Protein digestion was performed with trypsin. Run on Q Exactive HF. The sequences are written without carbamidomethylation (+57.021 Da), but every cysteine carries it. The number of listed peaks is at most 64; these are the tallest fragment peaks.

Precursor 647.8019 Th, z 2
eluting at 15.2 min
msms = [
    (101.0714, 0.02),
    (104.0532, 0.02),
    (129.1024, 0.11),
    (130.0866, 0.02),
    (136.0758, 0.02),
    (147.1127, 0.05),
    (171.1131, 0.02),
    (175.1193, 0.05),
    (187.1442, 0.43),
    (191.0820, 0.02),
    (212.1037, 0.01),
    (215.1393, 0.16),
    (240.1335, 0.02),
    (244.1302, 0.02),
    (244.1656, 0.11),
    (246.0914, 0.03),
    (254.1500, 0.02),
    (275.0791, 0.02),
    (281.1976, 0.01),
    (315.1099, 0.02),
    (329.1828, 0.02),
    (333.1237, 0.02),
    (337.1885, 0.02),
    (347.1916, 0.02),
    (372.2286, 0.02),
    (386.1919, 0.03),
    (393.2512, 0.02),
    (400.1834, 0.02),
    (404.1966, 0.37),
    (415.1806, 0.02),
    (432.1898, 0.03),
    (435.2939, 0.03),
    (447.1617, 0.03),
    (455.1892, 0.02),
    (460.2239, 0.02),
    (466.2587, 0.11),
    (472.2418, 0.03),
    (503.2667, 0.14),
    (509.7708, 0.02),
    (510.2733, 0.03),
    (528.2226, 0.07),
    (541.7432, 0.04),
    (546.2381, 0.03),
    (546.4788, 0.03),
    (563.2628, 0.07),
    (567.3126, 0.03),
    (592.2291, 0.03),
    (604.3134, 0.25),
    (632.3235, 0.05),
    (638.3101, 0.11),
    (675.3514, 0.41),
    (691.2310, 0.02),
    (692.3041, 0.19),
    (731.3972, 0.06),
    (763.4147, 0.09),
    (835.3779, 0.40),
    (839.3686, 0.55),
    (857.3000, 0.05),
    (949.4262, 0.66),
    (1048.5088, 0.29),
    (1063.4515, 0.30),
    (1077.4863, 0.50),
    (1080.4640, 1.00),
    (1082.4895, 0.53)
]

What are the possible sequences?
TIMNCATVCPK - very high, 99%

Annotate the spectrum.
imm M at 104.0532, y1-H2O at 129.1024, y1-NH3 at 130.0866, y1 at 147.1127, a2 at 187.1442, b2 at 215.1393, y2 at 244.1656, int. MN at 246.0914, int. NC at 275.0791, int. CAT-H2O at 315.1099, int. CAT at 333.1237, y3 at 404.1966, int. CATV at 432.1898, b4 at 460.2239, y4 at 503.2667, y5 at 604.3134, y6 at 675.3514, y7 at 835.3779, y8 at 949.4262, y9 at 1080.4640

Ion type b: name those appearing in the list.
b2 and b4.

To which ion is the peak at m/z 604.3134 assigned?
m/z 604.3134 is identified as y5, representing the last 5 residues (TVCPK), charge 1+.

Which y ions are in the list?
y1, y2, y3, y4, y5, y6, y7, y8 and y9.

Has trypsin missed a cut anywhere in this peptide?
No missed sites.